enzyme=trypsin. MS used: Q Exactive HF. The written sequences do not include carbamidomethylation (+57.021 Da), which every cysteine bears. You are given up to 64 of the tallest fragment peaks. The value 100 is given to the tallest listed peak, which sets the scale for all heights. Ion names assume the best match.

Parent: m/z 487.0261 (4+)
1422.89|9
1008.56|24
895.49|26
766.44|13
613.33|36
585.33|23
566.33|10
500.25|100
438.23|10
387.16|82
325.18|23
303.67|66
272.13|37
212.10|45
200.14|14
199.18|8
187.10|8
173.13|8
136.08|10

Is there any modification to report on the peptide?
Yes, namely deamidation on N2.

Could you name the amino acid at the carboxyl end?
Lysine, symbol K.

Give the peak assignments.
438.23 [y(4)], 566.33 [y(5)], 766.44 [y(7)], 895.49 [y(8)], 1008.56 [y(9)], 272.13 [b(2)], 387.16 [b(3)], 500.25 [b(4)], 613.33 [b(5)], 200.14 [y(2)-H2O], 585.33 [a(5)], 212.10 [internal PN], 325.18 [internal IPN], 136.08 [Imm-Y]

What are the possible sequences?
RN(deam)DLIPNLLETVKGYAK
Conf.: confident

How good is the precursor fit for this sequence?
Referenced to the computed m/z of 487.0243, the error is +3.7 ppm.